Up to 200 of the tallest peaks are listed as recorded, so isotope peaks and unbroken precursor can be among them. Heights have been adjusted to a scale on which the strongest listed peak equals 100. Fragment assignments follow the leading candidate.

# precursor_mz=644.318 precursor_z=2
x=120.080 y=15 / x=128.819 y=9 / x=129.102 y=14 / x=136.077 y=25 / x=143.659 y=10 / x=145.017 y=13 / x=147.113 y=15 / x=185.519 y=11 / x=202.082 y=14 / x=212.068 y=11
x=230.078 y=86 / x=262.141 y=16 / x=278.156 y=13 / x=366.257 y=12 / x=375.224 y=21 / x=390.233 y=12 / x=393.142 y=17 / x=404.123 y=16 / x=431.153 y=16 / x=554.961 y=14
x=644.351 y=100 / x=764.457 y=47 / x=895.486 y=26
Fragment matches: 147.113 [y(1)]; 262.141 [y(2)]; 375.224 [y(3)]; 764.457 [y(6)]; 230.078 [b(2)]; 393.142 [b(3)]; 129.102 [y(1)-H2O]; 212.068 [b(2)-H2O]; 202.082 [a(2)]; 136.077 [imm. Y]
Suggested sequence: DNYMYLLIDK
Reliability: very strong
Theoretical neutral mass: 1286.6217 Da | Share of listed intensity explained: 50% | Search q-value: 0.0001 | Precursor neutral mass: 1286.621 Da | Order taken from the database: D1-N2, Y5-L7

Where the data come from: Species listed for the study: Spodoptera frugiperda and Trichoplusia ni. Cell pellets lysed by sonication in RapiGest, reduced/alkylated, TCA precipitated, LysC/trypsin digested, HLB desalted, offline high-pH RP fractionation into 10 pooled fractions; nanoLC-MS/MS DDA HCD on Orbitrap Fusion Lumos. Protease: trypsin. Where isotope peaks gave a fragment's charge, it was converted to its singly charged m/z.